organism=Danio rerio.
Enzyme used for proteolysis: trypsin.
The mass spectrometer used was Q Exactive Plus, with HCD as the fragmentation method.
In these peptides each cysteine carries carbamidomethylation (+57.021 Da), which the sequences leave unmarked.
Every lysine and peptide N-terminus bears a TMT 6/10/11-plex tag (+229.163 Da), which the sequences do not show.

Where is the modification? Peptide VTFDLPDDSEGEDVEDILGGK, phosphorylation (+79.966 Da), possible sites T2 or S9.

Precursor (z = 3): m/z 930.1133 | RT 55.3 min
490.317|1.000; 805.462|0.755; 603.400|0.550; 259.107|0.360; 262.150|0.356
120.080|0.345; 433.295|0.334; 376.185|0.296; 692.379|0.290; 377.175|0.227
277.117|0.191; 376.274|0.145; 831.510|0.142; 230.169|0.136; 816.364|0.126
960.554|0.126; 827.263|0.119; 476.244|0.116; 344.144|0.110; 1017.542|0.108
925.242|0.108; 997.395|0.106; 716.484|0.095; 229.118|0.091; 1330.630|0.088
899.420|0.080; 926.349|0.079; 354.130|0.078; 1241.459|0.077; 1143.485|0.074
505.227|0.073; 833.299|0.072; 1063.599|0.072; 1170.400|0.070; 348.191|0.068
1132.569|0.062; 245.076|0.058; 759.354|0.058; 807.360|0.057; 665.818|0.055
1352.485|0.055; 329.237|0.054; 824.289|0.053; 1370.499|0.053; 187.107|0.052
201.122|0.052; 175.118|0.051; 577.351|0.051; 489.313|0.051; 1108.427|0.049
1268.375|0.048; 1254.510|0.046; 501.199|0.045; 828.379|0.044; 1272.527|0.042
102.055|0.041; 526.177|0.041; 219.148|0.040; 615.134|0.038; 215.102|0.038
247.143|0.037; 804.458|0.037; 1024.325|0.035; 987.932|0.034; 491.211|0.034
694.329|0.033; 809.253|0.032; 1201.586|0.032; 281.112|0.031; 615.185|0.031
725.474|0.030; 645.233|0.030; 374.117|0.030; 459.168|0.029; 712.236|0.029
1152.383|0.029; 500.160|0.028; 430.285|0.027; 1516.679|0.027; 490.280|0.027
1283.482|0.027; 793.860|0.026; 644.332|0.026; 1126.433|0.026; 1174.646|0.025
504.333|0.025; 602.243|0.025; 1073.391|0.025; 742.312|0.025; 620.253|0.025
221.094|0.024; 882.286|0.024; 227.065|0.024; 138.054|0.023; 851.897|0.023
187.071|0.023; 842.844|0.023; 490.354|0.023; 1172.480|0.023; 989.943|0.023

The site that agrees with b4 at 692.379, b5 at 805.462 and b7 at 1017.542 is S9 and not T2. The modification lies on S9, hence VTFDLPDDS(+79.97)EGEDVEDILGGK.

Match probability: 99%
Interpreted peaks: 376.274 = y1 | 433.295 = y2 | 490.317 = y3 | 603.400 = y4 | 716.484 = y5 | 831.510 = y6 | 960.554 = y7 | 1174.646 = y9 | 329.237 = b1 | 430.285 = b2 | 577.351 = b3 | 692.379 = b4 | 805.462 = b5 | 1017.542 = b7 | 1132.569 = b8 | 1201.586 = b9-H3PO4 | 1330.630 = b10-H3PO4 | 187.071 = internal-EG | 187.107 = internal-DV-CO | 201.122 = internal-DL-CO | 215.102 = internal-DV | 227.065 = internal-ED-H2O | 229.118 = internal-DL | 245.076 = internal-ED | 344.144 = internal-EDV | 376.185 = internal-FDL | 459.168 = internal-DVED | 102.055 = E immonium | 120.080 = F immonium | 230.169 = tag ion